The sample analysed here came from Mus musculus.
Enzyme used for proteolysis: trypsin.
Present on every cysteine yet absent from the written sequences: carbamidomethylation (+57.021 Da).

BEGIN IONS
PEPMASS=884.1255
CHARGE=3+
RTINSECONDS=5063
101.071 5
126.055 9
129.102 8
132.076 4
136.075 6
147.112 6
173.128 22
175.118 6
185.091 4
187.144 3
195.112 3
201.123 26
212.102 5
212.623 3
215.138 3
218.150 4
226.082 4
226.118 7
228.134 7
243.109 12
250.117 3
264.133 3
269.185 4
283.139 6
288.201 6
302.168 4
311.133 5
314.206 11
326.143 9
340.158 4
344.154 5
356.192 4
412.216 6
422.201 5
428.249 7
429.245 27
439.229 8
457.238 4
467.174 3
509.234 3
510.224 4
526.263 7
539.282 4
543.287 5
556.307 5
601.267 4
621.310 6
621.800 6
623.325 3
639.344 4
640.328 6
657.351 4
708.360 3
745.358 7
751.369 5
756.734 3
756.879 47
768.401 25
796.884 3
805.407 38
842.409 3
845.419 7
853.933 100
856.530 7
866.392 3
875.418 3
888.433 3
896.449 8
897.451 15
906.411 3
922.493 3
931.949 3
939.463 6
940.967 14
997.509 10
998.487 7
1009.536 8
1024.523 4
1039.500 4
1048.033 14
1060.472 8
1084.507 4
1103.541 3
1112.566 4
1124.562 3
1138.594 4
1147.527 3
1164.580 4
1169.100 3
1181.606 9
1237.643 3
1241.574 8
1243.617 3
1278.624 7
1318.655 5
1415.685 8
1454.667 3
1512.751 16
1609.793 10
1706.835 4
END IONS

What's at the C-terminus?
The residue is lysine (K).

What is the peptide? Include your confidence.
SLINQTLSSPPPPHGDLGAPQNPNAK, 99%

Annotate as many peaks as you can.
147.112 (y1 +K), 218.150 (y2 +A), 429.245 (y4 +PN), 543.287 (y5 +N), 768.401 (y7 +PQ), 896.449 (y9 +GA), 1009.536 (y10 +L), 1124.562 (y11 +D), 1181.606 (y12 +G), 1318.655 (y13 +H), 1415.685 (y14 +P), 708.360 (y14²⁺), 1512.751 (y15 +P), 756.879 (y15²⁺), 1609.793 (y16 +P), 805.407 (y16²⁺), 1706.835 (y17 +P), 853.933 (y17²⁺), 897.451 (y18²⁺ +S), 940.967 (y19²⁺ +S), 997.509 (y20²⁺ +L), 1048.033 (y21²⁺ +T), 1169.100 (y23²⁺ +NQ), 201.123 (b2 +SL), 314.206 (b3 +I), 428.249 (b4 +N), 556.307 (b5 +Q), 657.351 (b6 +T), 1138.594 (b11), 129.102 (y1-H2O), 412.216 (y4-NH3), 526.263 (y5-NH3), 751.369 (y7-NH3), 1164.580 (y12-NH3), 796.884 (y16-NH3²⁺), 845.419 (y17-NH3²⁺), 888.433 (y18-H2O²⁺), 931.949 (y19-H2O²⁺), 1039.500 (y21-NH3²⁺), 1103.541 (y22-NH3²⁺), 539.282 (b5-NH3), 639.344 (b6-H2O), 640.328 (b6-NH3), 1024.523 (b10-NH3), 1243.617 (b25-H2O²⁺), 173.128 (a2), 185.091 (int. SP), 187.144 (int. TL-CO), 195.112 (int. PP), 212.102 (int. NP), 215.138 (int. TL), 226.118 (int. PQ), 228.134 (int. IN), 243.109 (int. NQ), 283.139 (int. PNA), 302.168 (int. TLS), 326.143 (int. NPN), 340.158 (int. PQN), 344.154 (int. NQT), 356.192 (int. INQ), 457.238 (int. INQT), 601.267 (int. PPPHGD), 101.071 (immonium Q)

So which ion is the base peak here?
That peak, m/z 853.933, is y17²⁺: the last 17 residues (PPPPHGDLGAPQNPNAK), charge 2+.

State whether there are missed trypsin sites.
None.